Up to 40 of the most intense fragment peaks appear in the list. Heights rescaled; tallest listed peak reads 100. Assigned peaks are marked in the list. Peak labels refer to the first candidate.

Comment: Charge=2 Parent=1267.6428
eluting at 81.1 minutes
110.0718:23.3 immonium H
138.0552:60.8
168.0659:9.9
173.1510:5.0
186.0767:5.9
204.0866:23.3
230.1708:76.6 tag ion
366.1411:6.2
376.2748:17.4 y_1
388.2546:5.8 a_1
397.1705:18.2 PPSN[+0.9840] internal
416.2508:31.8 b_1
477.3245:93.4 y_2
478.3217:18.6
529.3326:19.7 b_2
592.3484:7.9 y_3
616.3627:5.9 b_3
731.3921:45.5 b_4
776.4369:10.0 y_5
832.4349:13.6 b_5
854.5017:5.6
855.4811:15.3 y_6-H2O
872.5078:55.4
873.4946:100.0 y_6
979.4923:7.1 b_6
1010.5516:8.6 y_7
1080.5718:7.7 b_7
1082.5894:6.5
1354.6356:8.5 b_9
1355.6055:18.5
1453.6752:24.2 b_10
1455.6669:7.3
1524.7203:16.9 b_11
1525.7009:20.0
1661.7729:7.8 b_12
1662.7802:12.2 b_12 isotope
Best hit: [+229.1629]-WLSDTFTC[+57.0215]NVAHPPSN[+0.9840]TK[+229.1629]
Posterior probability: 0.99
Next best: none found
Modifications: a TMT 6/10/11-plex tag on the N-terminus, carbamidomethylation on C8, deamidation on N16 and a TMT 6/10/11-plex tag on K18
Monoisotopic mass: 2533.2677 Da
Intensity explained: 70%
Bonds covered: 15 of 17
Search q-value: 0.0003
Observed mass: 2533.271 Da

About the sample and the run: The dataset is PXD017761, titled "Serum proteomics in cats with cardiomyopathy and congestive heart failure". organism=Felis catus. Sample details: material: serum. Digestion protease: trypsin. Instrument for these spectra: Q Exactive.